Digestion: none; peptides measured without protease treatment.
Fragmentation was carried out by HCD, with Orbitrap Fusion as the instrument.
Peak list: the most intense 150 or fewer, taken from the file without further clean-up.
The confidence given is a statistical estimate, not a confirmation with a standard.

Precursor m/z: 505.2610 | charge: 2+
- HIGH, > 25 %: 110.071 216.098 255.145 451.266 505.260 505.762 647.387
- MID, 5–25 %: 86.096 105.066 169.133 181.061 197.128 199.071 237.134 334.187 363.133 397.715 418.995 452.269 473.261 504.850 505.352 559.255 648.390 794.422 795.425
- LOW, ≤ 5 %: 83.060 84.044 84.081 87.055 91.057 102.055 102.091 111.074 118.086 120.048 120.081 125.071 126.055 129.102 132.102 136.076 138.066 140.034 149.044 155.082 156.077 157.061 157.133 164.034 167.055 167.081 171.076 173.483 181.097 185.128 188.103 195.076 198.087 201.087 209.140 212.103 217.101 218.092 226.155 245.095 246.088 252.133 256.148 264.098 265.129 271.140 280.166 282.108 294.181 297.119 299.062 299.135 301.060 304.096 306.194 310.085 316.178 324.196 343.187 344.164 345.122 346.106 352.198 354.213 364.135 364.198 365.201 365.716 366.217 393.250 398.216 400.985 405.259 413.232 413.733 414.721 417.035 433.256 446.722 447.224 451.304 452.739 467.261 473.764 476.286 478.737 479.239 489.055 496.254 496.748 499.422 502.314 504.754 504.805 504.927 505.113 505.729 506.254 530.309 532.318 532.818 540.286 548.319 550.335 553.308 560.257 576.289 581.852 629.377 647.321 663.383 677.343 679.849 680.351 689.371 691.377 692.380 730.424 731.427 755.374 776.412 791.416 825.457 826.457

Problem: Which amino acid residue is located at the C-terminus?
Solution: Valine, V.

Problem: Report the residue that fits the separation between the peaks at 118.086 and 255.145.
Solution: The gap amounts to 137.059; the matching residue is histidine (H) at residue mass 137.059.

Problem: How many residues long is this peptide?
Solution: 9 amino acid residues.

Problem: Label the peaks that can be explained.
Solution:
118.086 → y1
255.145 → y2
354.213 → y3
451.266 → y4
550.335 → y5
647.387 → y6
324.196 → y6^2
794.422 → y7
397.715 → y7^2
216.098 → b2
363.133 → b3
559.255 → b5
755.374 → b7
446.722 → b8^2
237.134 → y2-H2O
433.256 → y4-H2O
730.424 → y7-CH4SO
365.716 → y7-CH4SO^2
198.087 → b2-H2O
199.071 → b2-NH3
299.135 → b3-CH4SO
345.122 → b3-H2O
346.106 → b3-NH3
691.377 → b7-CH4SO
188.103 → a2
473.261 → prec-CH4SO^2
496.254 → prec-H2O^2
496.748 → prec-NH3^2
505.260 → prec^2
169.133 → PV-CO internal
197.128 → PV internal
217.101 → M(+15.99)P-CO internal
245.095 → M(+15.99)P internal
294.181 → PVP internal
334.187 → PVH internal
344.164 → M(+15.99)PV internal
393.250 → PVPV internal
530.309 → PVPVH internal
84.044 → Imm-Q-NH3
110.071 → Imm-H
111.074 → Imm-H+i
256.148 → y2+i
364.135 → b3+i
366.217 → y7-CH4SO^2+i
398.216 → y7^2+i
447.224 → b8^2+i
452.269 → y4+i
473.764 → prec-CH4SO^2+i
505.762 → prec^2+i
560.257 → b5+i
648.390 → y6+i
692.380 → b7-CH4SO+i
731.427 → y7-CH4SO+i
795.425 → y7+i

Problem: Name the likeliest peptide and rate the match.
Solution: SQM(+15.99)PVPVHV
Posterior probability: 99%

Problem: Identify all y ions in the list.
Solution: y1, y2, y3, y4, y5, y6 and y7.

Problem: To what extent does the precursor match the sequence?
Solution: Using the theoretical m/z of 505.2604, one obtains an error of +1.2 ppm.